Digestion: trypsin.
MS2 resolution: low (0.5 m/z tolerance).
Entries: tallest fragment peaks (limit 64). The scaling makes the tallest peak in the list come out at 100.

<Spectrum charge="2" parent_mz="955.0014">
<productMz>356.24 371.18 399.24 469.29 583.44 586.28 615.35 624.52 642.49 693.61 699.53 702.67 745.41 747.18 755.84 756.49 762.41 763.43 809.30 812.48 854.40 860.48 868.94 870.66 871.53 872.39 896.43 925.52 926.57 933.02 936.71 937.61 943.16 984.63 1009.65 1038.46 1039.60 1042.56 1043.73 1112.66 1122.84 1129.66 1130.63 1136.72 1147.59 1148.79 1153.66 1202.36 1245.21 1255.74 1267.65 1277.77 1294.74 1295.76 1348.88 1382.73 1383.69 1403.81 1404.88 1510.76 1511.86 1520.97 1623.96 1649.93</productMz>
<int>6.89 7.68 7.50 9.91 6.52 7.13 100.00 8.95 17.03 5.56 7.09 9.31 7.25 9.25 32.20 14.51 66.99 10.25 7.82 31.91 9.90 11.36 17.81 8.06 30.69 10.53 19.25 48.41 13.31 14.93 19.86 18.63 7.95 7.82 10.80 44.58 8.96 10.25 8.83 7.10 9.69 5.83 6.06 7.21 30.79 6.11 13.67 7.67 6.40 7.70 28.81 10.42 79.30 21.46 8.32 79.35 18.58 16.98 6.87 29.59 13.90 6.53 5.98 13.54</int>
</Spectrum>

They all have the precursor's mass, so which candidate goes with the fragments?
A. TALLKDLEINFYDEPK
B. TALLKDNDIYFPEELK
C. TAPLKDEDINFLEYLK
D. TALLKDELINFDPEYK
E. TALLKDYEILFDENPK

Candidate B, TALLKDNDIYFPEELK. b and y ions matched: 9 for A, 21 for B, 10 for C, 9 for D and 9 for E.

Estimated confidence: near certain, 99%
Peak annotations: y5 (615.35) | y6 (762.41) | y7 (925.52) | y8 (1038.46) | y9 (1153.66) | y10 (1267.65) | y11 (1382.73) | y12 (1510.76) | y12²⁺ (755.84) | y13 (1623.96) | y13²⁺ (812.48) | y14²⁺ (868.94) | b4 (399.24) | b6 (642.49) | b7 (756.49) | b8 (871.53) | b9 (984.63) | b10 (1147.59) | b11 (1294.74) | b13 (1520.97) | b14 (1649.93) | y6-NH3 (745.41) | y9-NH3 (1136.72) | y12-H2O²⁺ (747.18) | b6-H2O (624.52) | b8-NH3 (854.40) | b10-H2O (1129.66) | b10-NH3 (1130.63) | b11-NH3 (1277.77) | y6 iso1 (763.43) | b8 iso1 (872.39) | y7 iso1 (926.57) | y8 iso1 (1039.60) | b11 iso1 (1295.76) | y11 iso1 (1383.69) | y12 iso1 (1511.86)